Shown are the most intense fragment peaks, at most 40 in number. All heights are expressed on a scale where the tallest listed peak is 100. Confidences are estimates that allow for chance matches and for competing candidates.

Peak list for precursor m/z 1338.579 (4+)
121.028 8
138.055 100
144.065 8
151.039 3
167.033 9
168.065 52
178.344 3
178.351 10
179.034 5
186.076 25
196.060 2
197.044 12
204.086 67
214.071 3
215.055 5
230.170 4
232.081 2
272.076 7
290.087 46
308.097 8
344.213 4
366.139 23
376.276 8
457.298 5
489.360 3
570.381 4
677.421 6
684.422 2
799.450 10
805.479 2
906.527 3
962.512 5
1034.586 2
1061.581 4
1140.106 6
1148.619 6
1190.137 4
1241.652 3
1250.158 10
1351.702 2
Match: [TMT6plex]-NLINDYVSNQTQGMIK[TMT6plex] carrying about 3055 Da of N-glycan of unsettled composition [good]
Marked peaks:
138.055  HexNAc fragment
144.065  HexNAc fragment
168.065  HexNAc-2H2O
186.076  HexNAc-H2O
204.086  HexNAc
230.170  intact tag
290.087  NeuGc-H2O
308.097  NeuGc
344.213  b1
366.139  HexHexNAc
376.276  y1
457.298  b2
489.360  y2
570.381  b3
677.421  y4
684.422  b4
799.450  b5
805.479  y5
906.527  y6
962.512  b6
1034.586  y7
1061.581  b7
1148.619  b8
1250.158  Y1++
1351.702  Y2++

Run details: Organisms in this study: Homo sapiens and Mus musculus. Recorded for this sample: material: patient-derived xenograft tumor; clinical group: ER-positive breast cancer; fraction: 04. enzyme=trypsin. Instrument: LTQ Orbitrap; fragmentation: HCD.